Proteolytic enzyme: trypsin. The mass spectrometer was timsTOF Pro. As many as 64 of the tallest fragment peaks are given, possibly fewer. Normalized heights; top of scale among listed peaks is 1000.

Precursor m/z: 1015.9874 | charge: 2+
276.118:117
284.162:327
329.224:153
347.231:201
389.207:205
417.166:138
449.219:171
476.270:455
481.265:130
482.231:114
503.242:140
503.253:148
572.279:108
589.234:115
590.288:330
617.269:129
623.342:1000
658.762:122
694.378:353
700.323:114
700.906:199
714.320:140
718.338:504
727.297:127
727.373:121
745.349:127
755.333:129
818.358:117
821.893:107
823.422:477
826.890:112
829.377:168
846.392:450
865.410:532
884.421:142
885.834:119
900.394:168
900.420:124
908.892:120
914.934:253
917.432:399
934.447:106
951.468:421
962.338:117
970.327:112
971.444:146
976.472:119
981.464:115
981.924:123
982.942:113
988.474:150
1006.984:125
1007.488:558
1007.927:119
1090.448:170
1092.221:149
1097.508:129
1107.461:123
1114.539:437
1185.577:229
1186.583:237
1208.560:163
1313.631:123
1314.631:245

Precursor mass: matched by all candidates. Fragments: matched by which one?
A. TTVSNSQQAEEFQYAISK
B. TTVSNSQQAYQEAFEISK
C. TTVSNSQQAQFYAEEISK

It is B, TTVSNSQQAYQEAFEISK. Matched fragment ions of the b and y series: 13 for A, 19 for B and 14 for C.

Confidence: almost certain, 99%
Fragment ions:
mz,ion
284.162,b3-18
329.224,y3-18
347.231,y3
389.207,b4
476.270,y4
503.242,b5
572.279,b6-18
590.288,b6
623.342,y5
694.378,y6
700.323,b7-18
718.338,b7
821.893,y14^2+
823.422,y7
829.377,b8-17
846.392,b8
865.410,y15^2+
900.394,b9-17
914.934,y16^2+
917.432,b9
934.447,y8-17
951.468,y8
1006.984,precursor-18^2+
1007.488,precursor-17^2+
1097.508,y9-17
1114.539,y9
1185.577,y10
1186.583,y10 isotope
1208.560,b11
1313.631,y11